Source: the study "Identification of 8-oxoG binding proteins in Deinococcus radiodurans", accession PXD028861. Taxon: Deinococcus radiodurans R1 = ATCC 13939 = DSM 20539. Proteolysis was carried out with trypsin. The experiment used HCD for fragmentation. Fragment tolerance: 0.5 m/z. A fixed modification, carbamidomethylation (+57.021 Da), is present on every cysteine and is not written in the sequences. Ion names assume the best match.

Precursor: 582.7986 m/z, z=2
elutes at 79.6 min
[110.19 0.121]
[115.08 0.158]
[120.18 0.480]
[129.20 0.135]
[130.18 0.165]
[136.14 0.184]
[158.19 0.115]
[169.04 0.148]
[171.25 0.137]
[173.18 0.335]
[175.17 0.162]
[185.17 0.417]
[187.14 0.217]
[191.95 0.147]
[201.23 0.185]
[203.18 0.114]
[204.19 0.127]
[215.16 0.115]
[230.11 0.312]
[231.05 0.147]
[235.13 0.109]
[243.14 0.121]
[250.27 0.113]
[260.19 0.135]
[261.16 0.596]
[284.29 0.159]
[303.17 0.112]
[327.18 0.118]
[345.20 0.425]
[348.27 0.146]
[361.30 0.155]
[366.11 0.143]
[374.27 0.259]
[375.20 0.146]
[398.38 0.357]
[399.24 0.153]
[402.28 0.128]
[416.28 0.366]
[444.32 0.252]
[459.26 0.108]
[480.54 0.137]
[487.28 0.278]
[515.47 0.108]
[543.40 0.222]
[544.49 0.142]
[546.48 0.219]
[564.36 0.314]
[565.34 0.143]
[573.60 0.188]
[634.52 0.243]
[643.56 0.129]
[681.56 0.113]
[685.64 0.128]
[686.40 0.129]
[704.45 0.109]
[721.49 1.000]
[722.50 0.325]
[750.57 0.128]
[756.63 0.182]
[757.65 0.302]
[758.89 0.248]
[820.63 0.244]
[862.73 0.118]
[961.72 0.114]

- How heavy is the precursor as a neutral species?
  Multiplying (m/z − 1.00728) by 2 gives a neutral mass of 1163.583 Da.

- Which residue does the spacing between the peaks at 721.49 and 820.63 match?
  Observed difference: 99.14. Matching residue: valine (V). Residue mass: 99.07.

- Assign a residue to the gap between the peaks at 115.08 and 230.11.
  Gap of 115.03 observed, consistent with residue mass 115.03 for aspartate (D).

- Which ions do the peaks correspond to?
  204.19 y_2 +GK; 261.16 y_3 +G; 374.27 y_4 +L; 487.28 y_5 +L; 634.52 y_6 +F; 721.49 y_7 +S; 361.30 y_7²⁺; 820.63 y_8 +V; 115.08 b_2 +GG; 230.11 b_3 +D; 345.20 b_4 +D; 444.32 b_5 +V; 129.20 y_1-H2O; 130.18 y_1-NH3; 187.14 y_2-NH3; 243.14 y_3-H2O; 704.45 y_7-NH3; 327.18 b_4-H2O; 416.28 a_5; 120.18 imm F; 722.50 y_7 iso1

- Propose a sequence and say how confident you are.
  1. GGDDVSFLLGGK [99%]

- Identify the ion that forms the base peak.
  You are looking at y_7 at m/z 721.49, which corresponds to the last 7 residues (SFLLGGK), charge 1+.